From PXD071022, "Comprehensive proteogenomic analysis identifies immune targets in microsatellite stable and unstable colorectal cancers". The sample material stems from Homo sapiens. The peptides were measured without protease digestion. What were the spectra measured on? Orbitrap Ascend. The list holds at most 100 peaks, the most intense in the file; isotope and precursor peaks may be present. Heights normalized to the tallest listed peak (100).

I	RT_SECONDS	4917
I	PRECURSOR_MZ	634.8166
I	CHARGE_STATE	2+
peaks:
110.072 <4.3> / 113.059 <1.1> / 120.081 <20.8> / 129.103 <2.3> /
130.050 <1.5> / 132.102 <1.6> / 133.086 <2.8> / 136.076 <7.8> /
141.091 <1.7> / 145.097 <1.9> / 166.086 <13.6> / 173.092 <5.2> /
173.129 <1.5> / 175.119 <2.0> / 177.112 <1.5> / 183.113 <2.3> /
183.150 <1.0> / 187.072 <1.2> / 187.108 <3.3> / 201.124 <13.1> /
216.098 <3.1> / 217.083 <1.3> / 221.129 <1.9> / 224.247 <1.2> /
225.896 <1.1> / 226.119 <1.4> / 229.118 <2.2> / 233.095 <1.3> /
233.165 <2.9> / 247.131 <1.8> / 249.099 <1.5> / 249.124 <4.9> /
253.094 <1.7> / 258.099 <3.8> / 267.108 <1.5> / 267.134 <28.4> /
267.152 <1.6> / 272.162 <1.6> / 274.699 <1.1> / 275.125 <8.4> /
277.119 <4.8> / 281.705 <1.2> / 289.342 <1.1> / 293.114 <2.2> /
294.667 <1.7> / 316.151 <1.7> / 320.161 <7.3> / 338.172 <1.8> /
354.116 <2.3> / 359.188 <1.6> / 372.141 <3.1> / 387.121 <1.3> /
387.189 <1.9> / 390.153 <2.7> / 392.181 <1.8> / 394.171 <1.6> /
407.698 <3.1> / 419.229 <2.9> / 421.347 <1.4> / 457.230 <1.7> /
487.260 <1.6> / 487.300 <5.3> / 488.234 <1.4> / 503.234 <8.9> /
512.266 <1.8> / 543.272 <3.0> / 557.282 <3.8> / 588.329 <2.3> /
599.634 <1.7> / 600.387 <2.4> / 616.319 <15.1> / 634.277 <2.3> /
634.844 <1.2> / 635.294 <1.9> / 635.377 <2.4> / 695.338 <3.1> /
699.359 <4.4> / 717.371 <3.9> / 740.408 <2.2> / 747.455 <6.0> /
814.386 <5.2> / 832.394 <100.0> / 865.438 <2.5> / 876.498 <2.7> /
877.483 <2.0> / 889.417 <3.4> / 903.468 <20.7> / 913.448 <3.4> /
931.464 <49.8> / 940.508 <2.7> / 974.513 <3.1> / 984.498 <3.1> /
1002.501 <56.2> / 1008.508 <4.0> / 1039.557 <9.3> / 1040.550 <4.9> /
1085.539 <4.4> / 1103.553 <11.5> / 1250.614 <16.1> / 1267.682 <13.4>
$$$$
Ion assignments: 110.072 is immonium H, 120.081 is immonium F, 145.097 is internal-AT-CO, 166.086 is y1, 173.092 is internal-AT, 201.124 is internal-DI-CO, 217.083 is internal-TD, 229.118 is internal-DI, 247.131 is a2, 249.124 is y2-H2O, 253.094 is internal-HD, 267.134 is y2, 272.162 is internal-VAT, 275.125 is b2, 316.151 is internal-TDV, 320.161 is y3-H2O, 338.172 is y3, 359.188 is b6^2, 372.141 is b3-H2O, 387.189 is internal-TDVA, 390.153 is b3, 407.698 is b7-H2O^2, 419.229 is y4-H2O, 457.230 is b8-H2O^2, 503.234 is b4, 543.272 is b10-H2O^2, 557.282 is y10-H2O^2, 588.329 is a5, 616.319 is b5, 699.359 is b6-H2O, 717.371 is b6, 814.386 is b7-H2O, 832.394 is b7, 903.468 is a8, 913.448 is b8-H2O, 931.464 is b8, 974.513 is a9, 984.498 is b9-H2O, 1002.501 is b9, 1085.539 is b10-H2O, 1103.553 is b10
Call: HHDIITDVATF - high
PTMs: none | Chemical formula: C57H85N15O18 | Bond coverage: 9 of 10 | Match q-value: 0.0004 | Source protein: Phosphoinositide 3-kinase regulatory subunit 4 (PIK3R4, Q99570) | Protein positions: 1328-1338 | Precursor neutral mass: 1267.619 Da